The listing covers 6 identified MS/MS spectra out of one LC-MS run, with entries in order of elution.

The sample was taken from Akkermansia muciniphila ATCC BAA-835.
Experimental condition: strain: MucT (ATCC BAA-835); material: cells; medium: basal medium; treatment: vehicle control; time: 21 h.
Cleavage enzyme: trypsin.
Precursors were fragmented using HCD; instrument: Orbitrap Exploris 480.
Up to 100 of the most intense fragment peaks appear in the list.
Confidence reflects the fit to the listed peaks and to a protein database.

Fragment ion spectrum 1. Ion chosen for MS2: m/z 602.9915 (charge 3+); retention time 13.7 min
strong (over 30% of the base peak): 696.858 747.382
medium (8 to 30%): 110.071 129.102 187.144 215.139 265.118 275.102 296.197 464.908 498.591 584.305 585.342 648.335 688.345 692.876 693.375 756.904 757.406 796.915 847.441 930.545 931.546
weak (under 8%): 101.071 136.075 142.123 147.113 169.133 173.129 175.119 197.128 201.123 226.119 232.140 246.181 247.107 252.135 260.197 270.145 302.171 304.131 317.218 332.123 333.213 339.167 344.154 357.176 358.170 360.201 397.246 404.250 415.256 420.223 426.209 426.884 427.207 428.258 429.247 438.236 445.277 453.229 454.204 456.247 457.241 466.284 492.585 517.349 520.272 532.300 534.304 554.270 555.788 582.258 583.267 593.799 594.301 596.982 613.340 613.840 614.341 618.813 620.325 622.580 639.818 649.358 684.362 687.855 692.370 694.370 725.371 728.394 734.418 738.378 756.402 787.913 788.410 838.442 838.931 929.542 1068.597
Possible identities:
#1 LTVTPQGAHLASGGREGR [0.99]
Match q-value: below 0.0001
Peak labels: 175.119 (y1), 232.140 (y2), 520.272 (y10^2), 555.788 (y11^2), 584.305 (y12^2), 648.335 (y13^2), 696.858 (y14^2), 747.382 (y15^2), 498.591 (y15^3), 796.915 (y16^2), 847.441 (y17^2), 215.139 (b2), 415.256 (b4), 788.410 (b16^2), 344.154 (y3-NH3), 639.818 (y13-NH3^2), 687.855 (y14-H2O^2), 688.345 (y14-NH3^2), 738.378 (y15-H2O^2), 787.913 (y16-H2O^2), 838.442 (y17-H2O^2), 838.931 (y17-NH3^2), 197.128 (b2-H2O), 296.197 (b3-H2O), 397.246 (b4-H2O), 187.144 (a2), 596.982 (prec-H2O^3), 173.129 (internal-TV-CO), 201.123 (internal-TV), 226.119 (internal-PQ), 302.171 (internal-TVT), 101.071 (imm Q), 110.071 (imm H)

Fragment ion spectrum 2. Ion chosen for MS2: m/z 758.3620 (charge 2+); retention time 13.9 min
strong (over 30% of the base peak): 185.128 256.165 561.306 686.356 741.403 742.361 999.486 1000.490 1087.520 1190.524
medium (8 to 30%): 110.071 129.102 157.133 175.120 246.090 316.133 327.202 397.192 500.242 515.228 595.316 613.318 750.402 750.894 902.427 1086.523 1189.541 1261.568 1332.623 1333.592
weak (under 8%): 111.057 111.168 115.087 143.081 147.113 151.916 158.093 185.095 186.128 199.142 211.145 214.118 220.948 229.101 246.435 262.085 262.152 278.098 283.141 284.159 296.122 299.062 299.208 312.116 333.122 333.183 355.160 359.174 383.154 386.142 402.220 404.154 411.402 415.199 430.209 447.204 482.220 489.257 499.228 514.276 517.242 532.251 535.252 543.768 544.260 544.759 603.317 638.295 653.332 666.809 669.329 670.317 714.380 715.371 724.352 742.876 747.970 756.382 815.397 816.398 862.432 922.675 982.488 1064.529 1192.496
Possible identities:
#1 ALAACSPSEPQQARS [0.99]
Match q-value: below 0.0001
Peak labels: 262.152 (y2), 333.183 (y3), 686.356 (y6), 815.397 (y7), 902.427 (y8), 999.486 (y9), 500.242 (y9^2), 1086.523 (y10), 543.768 (y10^2), 1189.541 (y11), 185.128 (b2), 256.165 (b3), 327.202 (b4), 430.209 (b5), 517.242 (b6), 669.329 (y6-NH3), 535.252 (y10-NH3^2), 499.228 (b6-H2O), 157.133 (a2), 299.208 (a4), 246.090 (internal-AAC), 262.085 (internal-ACS), 333.122 (internal-AACS), 355.160 (internal-EPQ), 359.174 (internal-LAAC), 816.398 (y7 13C)

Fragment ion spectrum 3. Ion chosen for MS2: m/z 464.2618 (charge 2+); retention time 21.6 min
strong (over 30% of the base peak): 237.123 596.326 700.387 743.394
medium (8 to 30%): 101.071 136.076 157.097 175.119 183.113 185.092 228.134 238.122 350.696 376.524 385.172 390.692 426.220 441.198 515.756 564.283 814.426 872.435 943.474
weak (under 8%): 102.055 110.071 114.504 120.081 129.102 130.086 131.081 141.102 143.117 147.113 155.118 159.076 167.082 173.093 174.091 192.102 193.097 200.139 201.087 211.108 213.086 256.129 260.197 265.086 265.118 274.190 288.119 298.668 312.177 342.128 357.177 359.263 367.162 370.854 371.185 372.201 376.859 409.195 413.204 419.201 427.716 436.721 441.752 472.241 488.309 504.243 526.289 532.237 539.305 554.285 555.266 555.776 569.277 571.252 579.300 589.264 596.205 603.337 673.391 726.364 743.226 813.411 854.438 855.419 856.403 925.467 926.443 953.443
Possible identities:
#1 INPDEVLK [0.99]
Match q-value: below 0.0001
Peak labels: 147.113 (y1), 260.197 (y2), 359.263 (y3), 488.309 (y4), 603.337 (y5), 700.387 (y6), 350.696 (y6^2), 814.426 (y7), 228.134 (b2), 129.102 (y1-H2O), 130.086 (y1-NH3), 211.108 (b2-NH3), 200.139 (a2), 102.055 (imm E)
Apparently also in the isolation window: TYPSAEFGLNHR, 3+, precursor 464.56. Ions: 175.119 (y1), 265.118 (b2), 312.177 (y2), 426.220 (y3), 539.305 (y4), 596.326 (y5), 743.394 (y6), 872.435 (y7), 943.474 (y8)

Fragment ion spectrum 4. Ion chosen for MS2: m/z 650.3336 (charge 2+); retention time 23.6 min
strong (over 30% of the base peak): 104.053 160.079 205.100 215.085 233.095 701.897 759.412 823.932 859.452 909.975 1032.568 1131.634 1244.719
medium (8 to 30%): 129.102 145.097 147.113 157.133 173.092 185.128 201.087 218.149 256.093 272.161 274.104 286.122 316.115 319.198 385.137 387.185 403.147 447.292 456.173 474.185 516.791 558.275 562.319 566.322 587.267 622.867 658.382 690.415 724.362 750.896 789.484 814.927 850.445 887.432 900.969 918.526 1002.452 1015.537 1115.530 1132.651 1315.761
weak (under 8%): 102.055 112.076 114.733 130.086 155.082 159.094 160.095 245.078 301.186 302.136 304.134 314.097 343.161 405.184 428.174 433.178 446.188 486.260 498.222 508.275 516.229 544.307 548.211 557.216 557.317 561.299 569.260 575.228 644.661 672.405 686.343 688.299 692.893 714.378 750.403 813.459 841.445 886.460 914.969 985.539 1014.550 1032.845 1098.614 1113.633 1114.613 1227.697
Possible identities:
#1 ALIDYYEREK [0.90]
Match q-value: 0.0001
Peak labels: 147.113 (y1), 561.299 (y4), 724.362 (y5), 887.432 (y6), 1002.452 (y7), 1115.530 (y8), 558.275 (y8^2), 185.128 (b2), 129.102 (y1-H2O), 130.086 (y1-NH3), 157.133 (a2), 102.055 (imm E)
Apparently also in the isolation window: MTAEDSALVNEVKDKTAK, 3+, precursor 650.67. Ions: 218.149 (y2), 233.095 (b2), 304.134 (b3), 319.198 (y3), 433.178 (b4), 447.292 (y4), 562.319 (y5), 690.415 (y6), 789.484 (y7), 918.526 (y8), 1032.568 (y9), 1131.634 (y10), 1244.719 (y11), 1315.761 (y12)

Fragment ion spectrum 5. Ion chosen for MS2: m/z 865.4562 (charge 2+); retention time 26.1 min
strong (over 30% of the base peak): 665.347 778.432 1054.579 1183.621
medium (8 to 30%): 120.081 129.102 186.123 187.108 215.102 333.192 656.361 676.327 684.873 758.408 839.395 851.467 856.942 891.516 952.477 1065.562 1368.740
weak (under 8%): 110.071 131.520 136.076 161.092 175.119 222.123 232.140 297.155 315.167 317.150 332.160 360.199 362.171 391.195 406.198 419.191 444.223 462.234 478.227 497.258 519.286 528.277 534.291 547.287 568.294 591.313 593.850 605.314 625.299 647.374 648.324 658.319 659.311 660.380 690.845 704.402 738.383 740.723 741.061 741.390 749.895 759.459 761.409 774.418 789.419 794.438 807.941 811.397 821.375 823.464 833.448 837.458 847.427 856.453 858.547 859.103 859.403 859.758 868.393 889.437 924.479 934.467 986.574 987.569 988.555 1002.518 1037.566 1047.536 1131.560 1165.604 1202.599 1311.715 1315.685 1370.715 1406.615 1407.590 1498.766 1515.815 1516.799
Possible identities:
#1 DVFGKEYLLPAHQGR [0.99]
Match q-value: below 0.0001
Peak labels: 175.119 (y1), 232.140 (y2), 360.199 (y3), 497.258 (y4), 568.294 (y5), 665.347 (y6), 778.432 (y7), 891.516 (y8), 1054.579 (y9), 1183.621 (y10), 1311.715 (y11), 656.361 (y11^2), 1368.740 (y12), 684.873 (y12^2), 1515.815 (y13), 758.408 (y13^2), 807.941 (y14^2), 215.102 (b2), 362.171 (b3), 419.191 (b4), 547.287 (b5), 676.327 (b6), 839.395 (b7), 952.477 (b8), 1065.562 (b9), 1370.715 (b12), 1498.766 (b13), 648.324 (y6-NH3), 761.409 (y7-NH3), 1165.604 (y10-H2O), 658.319 (b6-H2O), 821.375 (b7-H2O), 934.467 (b8-H2O), 187.108 (a2), 391.195 (a4), 811.397 (a7), 924.479 (a8), 1037.566 (a9), 856.453 (prec-H2O^2), 856.942 (prec-NH3^2), 186.123 (internal-GK), 297.155 (internal-GKE-H2O), 315.167 (internal-GKE), 333.192 (internal-FGK), 406.198 (internal-EYL), 462.234 (internal-FGKE), 478.227 (internal-GKEY), 534.291 (internal-KEYL), 110.071 (imm H), 120.081 (imm F), 136.076 (imm Y)

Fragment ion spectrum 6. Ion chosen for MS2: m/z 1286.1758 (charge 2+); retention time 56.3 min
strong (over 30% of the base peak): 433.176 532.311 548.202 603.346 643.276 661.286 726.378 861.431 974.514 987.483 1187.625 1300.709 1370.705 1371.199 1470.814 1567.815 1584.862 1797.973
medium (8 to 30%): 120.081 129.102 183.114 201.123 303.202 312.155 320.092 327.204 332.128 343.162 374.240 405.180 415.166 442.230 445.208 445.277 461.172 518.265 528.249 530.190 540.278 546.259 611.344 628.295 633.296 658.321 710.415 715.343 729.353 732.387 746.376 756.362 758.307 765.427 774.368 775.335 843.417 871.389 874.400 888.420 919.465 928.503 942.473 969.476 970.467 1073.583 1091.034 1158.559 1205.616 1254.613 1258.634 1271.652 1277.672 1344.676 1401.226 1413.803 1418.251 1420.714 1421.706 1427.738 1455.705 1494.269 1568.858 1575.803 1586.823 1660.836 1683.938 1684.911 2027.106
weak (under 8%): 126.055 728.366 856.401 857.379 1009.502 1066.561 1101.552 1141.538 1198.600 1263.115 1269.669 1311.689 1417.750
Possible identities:
#1 ISECIDINVNGLLNVLEEASAAGVK [0.99]
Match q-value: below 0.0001
Peak labels: 303.202 (y3), 374.240 (y4), 445.277 (y5), 532.311 (y6), 603.346 (y7), 732.387 (y8), 861.431 (y9), 974.514 (y10), 1073.583 (y11), 1187.625 (y12), 1300.709 (y13), 1413.803 (y14), 1470.814 (y15), 1584.862 (y16), 1683.938 (y17), 1797.973 (y18), 201.123 (b2), 433.176 (b4), 546.259 (b5), 661.286 (b6), 774.368 (b7), 888.420 (b8), 987.483 (b9), 1158.559 (b11), 129.102 (y1-H2O), 843.417 (y9-H2O), 1567.815 (y16-NH3), 183.114 (b2-H2O), 312.155 (b3-H2O), 415.166 (b4-H2O), 528.249 (b5-H2O), 643.276 (b6-H2O), 756.362 (b7-H2O), 871.389 (b8-NH3), 969.476 (b9-H2O), 1254.613 (b12-NH3), 405.180 (a4), 518.265 (a5), 633.296 (a6), 746.376 (a7), 1277.672 (prec-NH3^2), 320.092 (internal-SEC), 327.204 (internal-INV), 332.128 (internal-CID), 343.162 (internal-DIN), 442.230 (internal-DINV), 445.208 (internal-CIDI), 461.172 (internal-ECID)